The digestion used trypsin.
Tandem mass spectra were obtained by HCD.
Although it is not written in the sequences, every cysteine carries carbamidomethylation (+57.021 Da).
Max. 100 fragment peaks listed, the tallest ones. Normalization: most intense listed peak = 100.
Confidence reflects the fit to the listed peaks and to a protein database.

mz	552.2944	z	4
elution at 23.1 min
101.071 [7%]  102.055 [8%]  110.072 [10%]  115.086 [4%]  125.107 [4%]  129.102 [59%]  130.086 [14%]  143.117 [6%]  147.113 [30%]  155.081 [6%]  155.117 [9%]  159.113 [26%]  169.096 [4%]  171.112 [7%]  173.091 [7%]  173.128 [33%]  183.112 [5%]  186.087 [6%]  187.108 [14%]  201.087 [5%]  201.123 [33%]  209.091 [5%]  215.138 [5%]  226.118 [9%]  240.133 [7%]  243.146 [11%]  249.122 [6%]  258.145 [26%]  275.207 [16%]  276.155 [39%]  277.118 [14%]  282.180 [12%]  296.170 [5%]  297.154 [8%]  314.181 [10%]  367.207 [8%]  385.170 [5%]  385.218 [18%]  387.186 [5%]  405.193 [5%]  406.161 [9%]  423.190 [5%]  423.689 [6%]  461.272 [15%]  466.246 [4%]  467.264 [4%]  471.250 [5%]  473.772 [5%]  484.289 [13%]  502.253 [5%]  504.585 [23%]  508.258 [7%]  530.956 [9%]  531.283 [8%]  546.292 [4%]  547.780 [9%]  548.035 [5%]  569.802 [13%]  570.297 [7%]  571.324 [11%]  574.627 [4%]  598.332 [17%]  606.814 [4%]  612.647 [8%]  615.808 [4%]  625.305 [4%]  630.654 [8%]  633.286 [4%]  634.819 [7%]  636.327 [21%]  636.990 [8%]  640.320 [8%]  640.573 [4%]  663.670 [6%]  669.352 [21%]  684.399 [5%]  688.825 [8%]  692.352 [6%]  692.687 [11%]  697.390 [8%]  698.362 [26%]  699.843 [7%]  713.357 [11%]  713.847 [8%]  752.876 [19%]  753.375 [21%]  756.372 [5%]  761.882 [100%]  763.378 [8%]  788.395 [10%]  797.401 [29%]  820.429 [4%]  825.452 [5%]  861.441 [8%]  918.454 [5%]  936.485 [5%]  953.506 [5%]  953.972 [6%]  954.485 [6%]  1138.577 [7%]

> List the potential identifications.
LSVANKAPGTEGQQQVHGEKK (prob. 99%)

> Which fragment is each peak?
immonium Q 101.071
immonium E 102.055
immonium H 110.072
y1-18 129.102
y1-17 130.086
internal-VA-28 143.117
y1 147.113
internal-PG 155.081
internal-SV-28 159.113
internal-AP 169.096
internal-VA 171.112
a2 173.128
b2-18 183.112
internal-AN 186.087
internal-SV 187.108
b2 201.123
internal-APG 226.118
internal-EK-18 240.133
internal-NK 243.146
internal-EK 258.145
y2 275.207
b3-18 282.180
internal-ANK 314.181
internal-PGTE 385.170
internal-ANKA 385.218
y4 461.272
b5-18 467.264
y14^3+ 508.258
prec-17^4+ 548.035
y10^2+ 569.802
y16^3+ 574.627
y5 598.332
y17^3+ 612.647
y18^3+ 636.327
y19^3+ 669.352
b7 684.399
y6 697.390
y20^3+ 698.362
y13^2+ 713.357
y14-18^2+ 752.876
y14-17^2+ 753.375
y14^2+ 761.882
y15-18^2+ 788.395
y15^2+ 797.401
y7 825.452
y16^2+ 861.441
y17^2+ 918.454
y8-17 936.485
y8 953.506
y18^2+ 953.972
y10 1138.577

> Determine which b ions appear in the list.
b2 and b7.

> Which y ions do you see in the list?
y1, y2, y4, y5, y6, y7, y8, y10, y13, y14, y15, y16, y17, y18, y19 and y20.

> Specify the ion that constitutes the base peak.
mz=761.882; ion=y14^2+; description=the last 14 residues (PGTEGQQQVHGEKK), charge 2+